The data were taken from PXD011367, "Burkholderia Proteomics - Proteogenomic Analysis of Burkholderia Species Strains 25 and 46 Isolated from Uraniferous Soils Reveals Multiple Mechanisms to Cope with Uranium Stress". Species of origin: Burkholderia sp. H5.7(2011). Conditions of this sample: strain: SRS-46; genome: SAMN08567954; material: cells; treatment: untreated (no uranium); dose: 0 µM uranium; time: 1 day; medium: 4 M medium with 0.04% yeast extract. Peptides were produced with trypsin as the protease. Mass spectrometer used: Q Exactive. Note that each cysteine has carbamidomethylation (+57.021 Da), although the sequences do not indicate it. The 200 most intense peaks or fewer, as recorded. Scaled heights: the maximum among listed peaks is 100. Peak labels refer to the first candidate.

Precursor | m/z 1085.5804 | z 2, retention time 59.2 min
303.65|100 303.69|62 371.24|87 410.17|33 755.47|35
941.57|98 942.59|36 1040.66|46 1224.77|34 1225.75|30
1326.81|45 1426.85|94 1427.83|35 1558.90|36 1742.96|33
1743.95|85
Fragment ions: y3 +PVR = 371.24, y7 = 755.47, y9 +SV = 941.57, y12 +ALV = 1224.77, y14 +TT = 1426.85, y18 = 1742.96, b5-H2O = 410.17
Matches:
  DGPSAGGAMTTALVSVLTGIPVR	high
Chemical formula: C93H160N26O31S; Mass error: -0.0 ppm; Matched intensity: 47%; Cleavages seen: 6 of 22; Measured neutral mass: 2169.146 Da; Residues whose order the peaks leave open: D1-A5, G6-M9, A12-V14, S15-V16, L17-I20, P21-R23